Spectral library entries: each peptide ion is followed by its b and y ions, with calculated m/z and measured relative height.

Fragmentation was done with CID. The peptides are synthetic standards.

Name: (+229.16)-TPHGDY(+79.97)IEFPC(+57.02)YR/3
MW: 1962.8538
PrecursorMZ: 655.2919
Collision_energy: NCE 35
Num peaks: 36
283.17 5 b3²⁺
298.14 3 y4²⁺
311.68 3 b4²⁺
331.22 7 b1
338.18 2 y2
369.19 30 b5²⁺
371.67 2 y5²⁺
428.27 4 b2
436.19 1 y6²⁺
490.71 87 b6²⁺
498.21 7 y3
547.25 39 b7²⁺
565.33 29 b3
595.27 80 y4
611.77 100 b8²⁺
614.25 5 y8²⁺
622.35 22 b4
671.76 8 y9²⁺
685.30 24 b9²⁺
700.27 4 y10²⁺
733.83 3 b10²⁺
737.38 6 b5
742.33 55 y5
768.80 3 y11²⁺
813.85 2 b11²⁺
817.33 4 y12²⁺
871.38 45 y6
895.38 7 b12²⁺
980.41 8 b6
984.46 11 y7
1093.49 1 b7
1222.53 2 b8
1227.49 4 y8
1342.52 2 y9
1369.60 2 b9
1399.54 2 y10

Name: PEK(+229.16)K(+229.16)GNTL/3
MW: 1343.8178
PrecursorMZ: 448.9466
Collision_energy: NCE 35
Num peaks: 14
227.10 13 b2
233.15 17 y2
292.68 44 b3²⁺
347.19 5 y3
381.24 12 y5²⁺
404.21 5 y4
471.31 57 b4²⁺
499.82 39 b5²⁺
556.85 100 b6²⁺
559.87 64 y6²⁺
584.36 25 b3
607.37 22 b7²⁺
624.39 19 y7²⁺
761.47 10 y5

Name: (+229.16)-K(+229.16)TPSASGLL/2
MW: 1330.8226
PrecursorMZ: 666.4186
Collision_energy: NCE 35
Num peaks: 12
436.78 6 b4²⁺
472.30 11 b5²⁺
515.82 17 b6²⁺
544.33 75 b7²⁺
587.43 10 b1
600.87 100 b8²⁺
644.36 18 y7
688.48 4 b2
745.41 2 y8
872.56 2 b4
943.60 3 b5
1087.65 3 b7

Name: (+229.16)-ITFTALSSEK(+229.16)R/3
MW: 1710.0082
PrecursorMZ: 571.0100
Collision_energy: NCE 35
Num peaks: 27
175.12 10 y1
266.69 100 y2²⁺
331.21 2 y3²⁺
343.25 26 b1
374.73 7 y4²⁺
418.25 8 y5²⁺
444.30 14 b2
474.79 7 y6²⁺
510.31 7 y7²⁺
532.38 11 y2
560.83 2 y8²⁺
591.37 10 b3
634.36 15 y9²⁺
661.42 8 y3
684.89 61 y10²⁺
692.42 16 b4
748.45 6 y4
763.46 53 b5
768.96 13 b10²⁺
835.48 10 y5
876.54 16 b6
948.57 4 y6
963.57 6 b7
1019.60 3 y7
1050.60 1 b8
1120.65 2 y8
1179.65 13 b9

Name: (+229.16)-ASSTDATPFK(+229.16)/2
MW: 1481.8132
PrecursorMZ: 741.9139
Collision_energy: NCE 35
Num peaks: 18
301.21 6 b1
376.28 15 y1
388.24 6 b2
475.27 6 b3
523.34 4 y2
548.30 2 y8²⁺
576.32 5 b4
620.40 82 y3
691.35 100 b5
721.44 18 y4
762.38 18 b6
792.48 73 y5
863.43 48 b7
907.51 11 y6
1008.56 7 y7
1095.59 7 y8
1107.55 8 b9
1182.62 14 y9

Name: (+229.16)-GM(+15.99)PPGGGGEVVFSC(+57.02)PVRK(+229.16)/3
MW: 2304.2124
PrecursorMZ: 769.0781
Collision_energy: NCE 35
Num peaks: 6
434.23 10 b2
660.89 20 y9²⁺
742.38 20 b6
839.45 10 y14²⁺
888.53 20 y5
936.50 100 y16²⁺

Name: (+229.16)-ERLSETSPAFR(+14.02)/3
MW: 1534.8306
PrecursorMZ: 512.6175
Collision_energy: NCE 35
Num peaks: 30
168.61 2 y2²⁺
189.13 26 y1
252.65 13 y4²⁺
258.16 19 b2²⁺
296.17 4 y5²⁺
314.70 5 b3²⁺
336.20 9 y2
346.69 5 y6²⁺
358.22 15 b4²⁺
359.21 9 b1
407.24 14 y3
422.74 56 b5²⁺
454.73 5 y8²⁺
473.26 21 b6²⁺
504.29 79 y4
515.31 1 b2
565.31 7 b8²⁺
589.32 14 y10²⁺
591.32 23 y5
600.82 40 b9²⁺
628.40 2 b3
674.36 75 b10²⁺
692.37 100 y6
715.43 2 b4
821.42 6 y7
908.45 4 y8
945.52 2 b6
1021.53 2 y9
1032.55 1 b7
1200.64 3 b9

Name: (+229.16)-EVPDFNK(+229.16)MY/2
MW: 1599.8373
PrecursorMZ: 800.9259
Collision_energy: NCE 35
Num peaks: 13
359.21 46 b1
458.28 45 b2
572.29 3 y7²⁺
621.82 3 y8²⁺
644.87 31 b7²⁺
670.38 55 y3
710.39 38 b8²⁺
784.42 5 y4
817.43 2 b5
931.49 61 y5
1046.52 4 y6
1143.57 100 y7
1242.64 18 y8

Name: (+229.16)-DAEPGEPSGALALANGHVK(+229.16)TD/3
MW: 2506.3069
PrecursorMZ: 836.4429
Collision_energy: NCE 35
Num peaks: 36
345.20 7 b1
416.23 7 b2
443.25 28 y6²⁺
500.27 2 y7²⁺
545.28 84 b3
592.35 76 y3
642.33 4 b4
691.42 38 y4
699.35 9 b5
719.91 5 y12²⁺
748.43 5 y13²⁺
828.39 100 b6
885.50 29 y6
904.99 2 y16²⁺
908.96 11 b17²⁺
925.45 2 b7
933.50 2 y17²⁺
958.49 9 b18²⁺
982.03 17 y18²⁺
999.54 27 y7
1012.48 4 b8
1046.55 3 y19²⁺
1069.50 8 b9
1070.58 28 y8
1082.07 9 y20²⁺
1140.54 29 b10
1183.66 15 y9
1253.62 13 b11
1254.70 13 y10
1324.66 16 b12
1367.78 2 y11
1437.74 14 b13
1438.82 3 y12
1508.78 20 b14
1622.82 3 b15
1679.84 3 b16

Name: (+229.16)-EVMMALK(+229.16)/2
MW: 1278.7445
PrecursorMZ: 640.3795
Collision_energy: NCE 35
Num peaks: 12
359.21 68 b1
376.28 65 y1
458.28 68 b2
489.36 54 y2
560.40 65 y3
589.32 71 b3
691.44 88 y4
720.36 57 b4
791.40 75 b5
822.48 100 y5
904.48 45 b6
921.55 81 y6